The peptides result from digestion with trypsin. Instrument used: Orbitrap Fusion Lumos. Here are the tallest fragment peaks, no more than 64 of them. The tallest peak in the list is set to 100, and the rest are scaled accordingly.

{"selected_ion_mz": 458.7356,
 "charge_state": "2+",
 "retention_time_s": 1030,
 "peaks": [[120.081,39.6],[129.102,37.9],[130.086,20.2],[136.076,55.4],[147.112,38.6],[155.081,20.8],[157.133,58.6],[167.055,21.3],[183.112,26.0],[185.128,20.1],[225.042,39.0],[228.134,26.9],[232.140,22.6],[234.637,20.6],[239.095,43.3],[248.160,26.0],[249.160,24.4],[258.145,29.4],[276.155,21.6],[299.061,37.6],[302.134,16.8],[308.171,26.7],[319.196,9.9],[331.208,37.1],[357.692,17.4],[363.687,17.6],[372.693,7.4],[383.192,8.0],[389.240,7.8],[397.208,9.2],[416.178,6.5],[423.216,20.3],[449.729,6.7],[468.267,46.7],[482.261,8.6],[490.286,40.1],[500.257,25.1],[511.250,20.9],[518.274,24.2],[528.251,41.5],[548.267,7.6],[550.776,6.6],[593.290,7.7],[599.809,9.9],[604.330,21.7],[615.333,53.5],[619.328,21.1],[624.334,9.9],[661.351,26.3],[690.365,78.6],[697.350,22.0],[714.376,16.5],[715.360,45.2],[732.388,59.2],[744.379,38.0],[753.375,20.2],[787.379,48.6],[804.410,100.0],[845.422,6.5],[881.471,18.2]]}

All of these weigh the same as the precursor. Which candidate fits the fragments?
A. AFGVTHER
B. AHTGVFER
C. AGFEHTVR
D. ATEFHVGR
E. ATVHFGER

D fits best. Number of matched b and y ions: 2 for A, 2 for B, 2 for C, 11 for D and 4 for E.

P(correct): 99%
Annotated peaks: Imm-F at 120.081 | b2-18 at 155.081 | y2 at 232.140 | y4^2+ at 234.637 | b3 at 302.134 | y5^2+ at 308.171 | y3 at 331.208 | y6-18^2+ at 363.687 | y6^2+ at 372.693 | y7^2+ at 423.216 | prec-18^2+ at 449.729 | y4 at 468.267 | y5 at 615.333 | y6 at 744.379 | y7 at 845.422
Likely co-fragmented peptide: RENGAFSQYATK (3+), giving y1 at 147.112 | y2 at 248.160 | y3 at 319.196 | y4 at 482.261 | b5 at 528.251 | y6 at 697.350